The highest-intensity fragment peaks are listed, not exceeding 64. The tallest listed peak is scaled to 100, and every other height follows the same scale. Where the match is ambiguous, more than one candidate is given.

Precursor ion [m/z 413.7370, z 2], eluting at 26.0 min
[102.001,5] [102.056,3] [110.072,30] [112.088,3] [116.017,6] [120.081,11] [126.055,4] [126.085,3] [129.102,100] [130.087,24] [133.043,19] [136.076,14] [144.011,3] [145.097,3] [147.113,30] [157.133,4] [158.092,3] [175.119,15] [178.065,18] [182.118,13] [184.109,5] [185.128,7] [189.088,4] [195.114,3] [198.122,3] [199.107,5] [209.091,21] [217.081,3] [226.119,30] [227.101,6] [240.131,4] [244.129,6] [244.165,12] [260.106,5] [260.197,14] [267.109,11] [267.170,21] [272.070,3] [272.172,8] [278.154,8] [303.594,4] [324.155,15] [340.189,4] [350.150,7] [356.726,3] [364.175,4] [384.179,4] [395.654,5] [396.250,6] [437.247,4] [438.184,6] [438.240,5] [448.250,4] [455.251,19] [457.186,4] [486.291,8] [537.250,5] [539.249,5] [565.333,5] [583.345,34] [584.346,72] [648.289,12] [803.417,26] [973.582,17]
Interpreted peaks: 147.113 y1 +K; 260.197 y2 +L; 486.291 y4 +PE; 583.345 y5 +P; 244.129 b2 +DK; 129.102 y1-H2O; 130.087 y1-NH3; 565.333 y5-H2O; 226.119 b2-H2O; 227.101 b2-NH3; 324.155 b3-NH3; 340.189 internal-PEL; 102.056 immonium E
Sequence: DKPPELK
Match probability: 95%
Precursor error: -0.2 ppm
Explained intensity: 36%
Backbone bonds with an ion: 4 of 6
Protein match: Choline/carnitine acyltransferase domain-containing protein (Dmel\CG5265, Q9VEM4)
Residues: 634-640
Precursor neutral mass: 825.459 Da
Residues the ladder does not order: D1-K2, P4-E5

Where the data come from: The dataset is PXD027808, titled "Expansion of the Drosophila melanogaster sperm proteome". Derived from Drosophila melanogaster. Sample conditions: strain: w1118; material: sperm from seminal vesicles; time: 7 days old; medium: cornmeal medium. The peptides come from proteins digested with trypsin. Instrument = Q Exactive.